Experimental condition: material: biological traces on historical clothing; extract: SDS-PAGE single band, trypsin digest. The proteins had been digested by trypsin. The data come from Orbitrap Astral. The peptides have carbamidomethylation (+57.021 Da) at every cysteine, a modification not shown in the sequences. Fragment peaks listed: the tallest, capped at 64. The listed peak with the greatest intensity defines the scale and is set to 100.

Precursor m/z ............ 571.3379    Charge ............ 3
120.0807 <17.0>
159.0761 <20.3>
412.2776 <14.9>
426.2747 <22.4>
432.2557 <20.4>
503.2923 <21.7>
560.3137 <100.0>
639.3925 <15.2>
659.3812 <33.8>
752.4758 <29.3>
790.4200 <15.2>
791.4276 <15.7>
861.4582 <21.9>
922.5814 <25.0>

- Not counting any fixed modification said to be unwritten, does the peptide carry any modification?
  No, none to report.

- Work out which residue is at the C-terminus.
  Arginine, written R.

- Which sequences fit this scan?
  LRQGLALVAMVGAGVTR (high, 99%)

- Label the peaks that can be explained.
  b8++ at 426.2747; y4 at 432.2557; y5 at 503.2923; y6 at 560.3137; b6 at 639.3925; y7 at 659.3812; b7 at 752.4758; y8 at 790.4200; y9 at 861.4582; b9 at 922.5814

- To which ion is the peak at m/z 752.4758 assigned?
  It is b7 at m/z 752.4758: the first 7 residues (LRQGLAL), charge 1+.